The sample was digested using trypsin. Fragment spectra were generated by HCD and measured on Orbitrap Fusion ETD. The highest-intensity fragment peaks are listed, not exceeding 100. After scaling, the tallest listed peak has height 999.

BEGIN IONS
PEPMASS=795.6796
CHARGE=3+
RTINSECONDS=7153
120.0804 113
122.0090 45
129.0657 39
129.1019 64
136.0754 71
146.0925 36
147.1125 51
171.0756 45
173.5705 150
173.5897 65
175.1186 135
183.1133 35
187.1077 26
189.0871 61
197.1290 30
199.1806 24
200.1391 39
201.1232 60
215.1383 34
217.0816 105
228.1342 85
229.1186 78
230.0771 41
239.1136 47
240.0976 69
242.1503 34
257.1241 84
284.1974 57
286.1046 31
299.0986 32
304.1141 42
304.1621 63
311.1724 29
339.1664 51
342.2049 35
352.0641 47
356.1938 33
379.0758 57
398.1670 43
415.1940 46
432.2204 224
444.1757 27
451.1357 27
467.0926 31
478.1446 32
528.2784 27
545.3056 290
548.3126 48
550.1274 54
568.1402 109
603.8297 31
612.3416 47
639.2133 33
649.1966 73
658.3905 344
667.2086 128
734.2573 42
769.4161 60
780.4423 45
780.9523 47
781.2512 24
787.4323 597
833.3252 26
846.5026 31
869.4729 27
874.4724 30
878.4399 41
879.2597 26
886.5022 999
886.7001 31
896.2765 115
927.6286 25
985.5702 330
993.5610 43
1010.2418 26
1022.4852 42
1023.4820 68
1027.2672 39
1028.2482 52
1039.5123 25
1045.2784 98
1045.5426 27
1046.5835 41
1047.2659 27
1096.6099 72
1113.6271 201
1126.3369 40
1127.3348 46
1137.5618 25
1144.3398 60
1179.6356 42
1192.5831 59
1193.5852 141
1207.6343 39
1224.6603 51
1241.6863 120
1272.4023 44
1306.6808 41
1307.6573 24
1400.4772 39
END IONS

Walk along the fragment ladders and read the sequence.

Charge 3+ and m/z 795.6796 put the neutral mass of the precursor at 2384.017 Da.

Reading from the C-terminal end, the y series starts at water plus a proton (19.018):
y1 175.1186: +156.1008 = R
y2 304.1621: +129.0435 = E
y3 432.2204: +128.0583 = Q
y4 545.3056: +113.0852 = L/I
y5 658.3905: +113.0849 = L/I
y6 787.4323: +129.0418 = E
y7 886.5022: +99.0699 = V
y8 985.5702: +99.0680 = V
y9 1113.6271: +128.0569 = Q
y10 1241.6863: +128.0592 = Q
Mass difference, last y ion to MH+: 1143.34 = a gap that this step does not resolve

The b series is read from the N-terminus and starts from a proton (1.007):
b2 217.0816: +216.0743 = a gap that may be D + T, or E + S (this step gives no order)
b3 304.1141: +87.0325 = S
b5 568.1402: +264.0261 = a gap that may be C(+45.99) + D (this step gives no order)
b6 667.2086: +99.0684 = V
b7 781.2512: +114.0426 = N
b8 896.2765: +115.0253 = D
b9 1045.2784: +149.0019 = C(+45.99)
b10 1144.3398: +99.0614 = V
b11 1272.4023: +128.0625 = Q

Partial sequence: [216.0743 Da]S[264.0261 Da]VNDC(mmts)VQQVVELLQER. L = Leu or Ile.

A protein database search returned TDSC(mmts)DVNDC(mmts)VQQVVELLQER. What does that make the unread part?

Gap 216.0743 -> TD (216.075)
Gap 264.0261 -> C(mmts)D (264.024)
Peptide mass: 2384.012 Da (calculated).

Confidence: 0.99
Marked peaks: 175.1186: y1; 189.0871: a2; 200.1391: internal VQ-CO; 201.1232: internal VE-CO; 217.0816: b2; 228.1342: internal VQ; 229.1186: internal VE; 230.0771: internal ND; 242.1503: internal LQ; 257.1241: internal QQ; 286.1046: b3-H2O; 304.1141: b3; 304.1621: y2; 342.2049: internal VEL; 352.0641: internal DSC(mmts); 356.1938: internal VQQ; 379.0758: internal NDC(mmts); 415.1940: y3-NH3; 432.2204: y3; 444.1757: internal DVND; 451.1357: internal SC(mmts)DV; 467.0926: internal DSC(mmts)D; 478.1446: internal C(mmts)DVN; 528.2784: y4-NH3; 545.3056: y4; 548.3126: y9-H2O^2; 550.1274: b5-H2O; 568.1402: b5; 612.3416: y10-H2O^2; 639.2133: a6; 649.1966: b6-H2O; 658.3905: y5; 667.2086: b6; 769.4161: y6-H2O; 781.2512: b7; 787.4323: y6; 869.4729: y7-NH3; 879.2597: b8-NH3; 886.5022: y7; 896.2765: b8; 985.5702: y8; 1027.2672: b9-H2O; 1028.2482: b9-NH3; 1045.2784: b9; 1096.6099: y9-NH3; 1113.6271: y9; 1126.3369: b10-H2O; 1127.3348: b10-H2O M+1; 1144.3398: b10; 1224.6603: y10-NH3; 1241.6863: y10; 1272.4023: b11